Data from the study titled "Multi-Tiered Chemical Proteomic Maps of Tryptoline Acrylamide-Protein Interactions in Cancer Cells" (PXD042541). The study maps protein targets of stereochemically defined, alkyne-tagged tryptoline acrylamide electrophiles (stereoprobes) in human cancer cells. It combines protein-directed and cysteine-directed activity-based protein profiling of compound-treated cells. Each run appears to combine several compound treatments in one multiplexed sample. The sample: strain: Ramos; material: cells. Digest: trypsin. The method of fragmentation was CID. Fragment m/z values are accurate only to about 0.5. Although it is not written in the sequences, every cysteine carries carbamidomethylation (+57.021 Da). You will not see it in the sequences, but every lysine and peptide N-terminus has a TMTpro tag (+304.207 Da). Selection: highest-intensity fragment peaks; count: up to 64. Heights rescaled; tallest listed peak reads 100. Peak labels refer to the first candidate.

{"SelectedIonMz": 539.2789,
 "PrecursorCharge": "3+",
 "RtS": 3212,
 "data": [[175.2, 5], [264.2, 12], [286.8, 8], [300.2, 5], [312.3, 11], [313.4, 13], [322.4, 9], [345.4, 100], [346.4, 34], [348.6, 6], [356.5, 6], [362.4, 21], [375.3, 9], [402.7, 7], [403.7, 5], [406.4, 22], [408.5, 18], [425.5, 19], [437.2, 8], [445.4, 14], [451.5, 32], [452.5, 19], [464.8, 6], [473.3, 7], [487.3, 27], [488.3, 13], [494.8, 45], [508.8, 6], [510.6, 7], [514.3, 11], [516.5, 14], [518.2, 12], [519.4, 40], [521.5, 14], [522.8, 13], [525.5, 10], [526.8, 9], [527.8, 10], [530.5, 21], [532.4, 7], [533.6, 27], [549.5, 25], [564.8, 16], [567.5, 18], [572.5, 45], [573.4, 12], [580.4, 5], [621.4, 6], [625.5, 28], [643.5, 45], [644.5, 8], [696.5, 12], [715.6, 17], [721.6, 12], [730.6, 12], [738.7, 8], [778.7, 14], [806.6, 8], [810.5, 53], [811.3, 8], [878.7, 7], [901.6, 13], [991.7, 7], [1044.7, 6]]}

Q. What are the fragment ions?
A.
175.2 → y1
312.3 → y2
425.5 → y3
572.5 → y4
286.8 → y4 2+
643.5 → y5
322.4 → y5 2+
806.6 → y6
525.5 → y8 2+
567.5 → b2
696.5 → b3
810.5 → b4
487.3 → b5 2+
1044.7 → b6
721.6 → b9 2+
516.5 → y8-H2O 2+
549.5 → b2-H2O
533.6 → p-H2O 3+
573.4 → y4 isotope
644.5 → y5 isotope

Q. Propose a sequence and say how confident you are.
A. FDENYAFLHR (0.99)

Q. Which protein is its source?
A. DNA dC->dU-editing enzyme APOBEC-3B (APOBEC3B, Q9UH17), residues 174 to 183.

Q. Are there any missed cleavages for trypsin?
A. Zero.

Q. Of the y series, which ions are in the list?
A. y1, y2, y3, y4, y5, y6 and y8.